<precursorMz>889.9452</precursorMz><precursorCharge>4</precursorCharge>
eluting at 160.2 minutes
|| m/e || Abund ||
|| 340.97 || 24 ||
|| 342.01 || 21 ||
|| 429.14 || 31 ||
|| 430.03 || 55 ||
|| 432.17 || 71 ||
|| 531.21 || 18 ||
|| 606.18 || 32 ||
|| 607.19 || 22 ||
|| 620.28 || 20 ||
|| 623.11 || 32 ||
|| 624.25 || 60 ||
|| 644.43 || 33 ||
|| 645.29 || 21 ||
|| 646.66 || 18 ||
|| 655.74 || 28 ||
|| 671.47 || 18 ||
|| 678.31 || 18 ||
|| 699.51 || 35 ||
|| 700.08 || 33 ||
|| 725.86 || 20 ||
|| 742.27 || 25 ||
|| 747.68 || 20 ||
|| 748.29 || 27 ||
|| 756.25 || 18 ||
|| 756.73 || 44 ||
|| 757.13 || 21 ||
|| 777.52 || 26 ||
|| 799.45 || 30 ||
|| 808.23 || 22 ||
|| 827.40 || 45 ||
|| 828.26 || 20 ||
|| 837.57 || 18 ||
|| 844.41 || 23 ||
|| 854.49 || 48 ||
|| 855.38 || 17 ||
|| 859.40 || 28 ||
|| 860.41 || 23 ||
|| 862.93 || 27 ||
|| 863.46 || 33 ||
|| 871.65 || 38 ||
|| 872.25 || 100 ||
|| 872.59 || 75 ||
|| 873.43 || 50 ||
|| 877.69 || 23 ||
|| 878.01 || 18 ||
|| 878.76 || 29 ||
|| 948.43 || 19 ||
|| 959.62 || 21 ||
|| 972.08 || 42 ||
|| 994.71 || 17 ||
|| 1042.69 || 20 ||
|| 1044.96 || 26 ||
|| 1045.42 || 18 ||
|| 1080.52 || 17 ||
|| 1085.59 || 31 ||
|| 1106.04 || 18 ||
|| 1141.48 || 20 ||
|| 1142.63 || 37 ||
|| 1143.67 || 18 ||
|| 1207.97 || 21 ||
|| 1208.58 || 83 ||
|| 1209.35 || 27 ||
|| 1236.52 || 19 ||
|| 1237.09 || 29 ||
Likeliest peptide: (+304.21)-EGPPAAEEGPASAGEDVDLLSVAEM(+15.99)VALVEQR
P(correct): 0.90
Other contenders: none
Precursor error: -1.6 ppm
Bonds covered: 8 of 31
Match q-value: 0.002
Protein match: F-box only protein 46 (FBXO46, Q6PJ61)
Organism: Homo sapiens
Matched peaks: y3 (432.17); y4 (531.21); y5 (644.43); y19++ (1044.96); y20++ (1080.52); y23++ (1208.58); y24++ (1237.09); b6 (827.40); b8 (1085.59); b9 (1142.63); b6 isotope (828.26); b9 isotope (1143.67)

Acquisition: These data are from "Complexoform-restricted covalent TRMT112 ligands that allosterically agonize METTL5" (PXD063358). The sample material stems from Homo sapiens. The sample: strain: Ramos; material: cells; extract: streptavidin enrichment of probe-labelled proteins (protein-directed ABPP); method: TMT multiplex, MS3, Orbitrap; multiplexed conditions: DMSO or competitors FWG-1A, FWG-1B, FWG-2A, FWG-2B (50 µM, 3 h) followed by alkyne probes FWG-3A, FWG-3B, FWG-4A, FWG-4B (10 µM, 1 h); fraction: 04. Digestion was done with trypsin. Fragmentation: CID. The fragment scans are low resolution (about ±0.5 m/z).